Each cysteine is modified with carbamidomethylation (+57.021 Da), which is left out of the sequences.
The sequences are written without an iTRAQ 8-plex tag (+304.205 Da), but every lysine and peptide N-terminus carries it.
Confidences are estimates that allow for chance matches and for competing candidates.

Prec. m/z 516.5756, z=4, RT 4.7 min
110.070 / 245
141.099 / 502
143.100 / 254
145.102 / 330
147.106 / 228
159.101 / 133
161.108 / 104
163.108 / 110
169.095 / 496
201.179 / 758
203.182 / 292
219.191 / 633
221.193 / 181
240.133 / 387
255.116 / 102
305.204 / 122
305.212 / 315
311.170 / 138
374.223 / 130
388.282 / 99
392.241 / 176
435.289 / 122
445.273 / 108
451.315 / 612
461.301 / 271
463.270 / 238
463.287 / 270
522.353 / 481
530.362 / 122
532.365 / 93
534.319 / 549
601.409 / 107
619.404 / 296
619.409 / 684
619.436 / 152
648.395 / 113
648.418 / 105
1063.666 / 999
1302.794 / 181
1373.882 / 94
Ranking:
* SAAPKPAAAAPAK: 99%
Chemical formula: C72[13C]21H159N24[15N]3O24 | Calculated monoisotopic mass: 2062.2667 Da | Mass error: +3.2 ppm | Bond coverage: 8 of 12 | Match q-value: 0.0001 | Species: Arachis hypogaea
Ions assigned: 240.133 AAP internal | 305.212 cleaved tag | 311.170 PAAA internal | 392.241 b1 | 435.289 a2 | 445.273 b2-H2O | 451.315 y1 | 463.287 b2 | 522.353 y2 | 534.319 b3 | 619.409 y3 | 1063.666 b5 | 1302.794 b8

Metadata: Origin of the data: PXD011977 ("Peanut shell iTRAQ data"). The sample is from Arachis hypogaea. The sample: run type: fraction series; material: shell; extract: high-pH reversed-phase peptide fraction; itraq channels: mixed treatment conditions. Digestion: trypsin. Data acquired on TripleTOF 5600.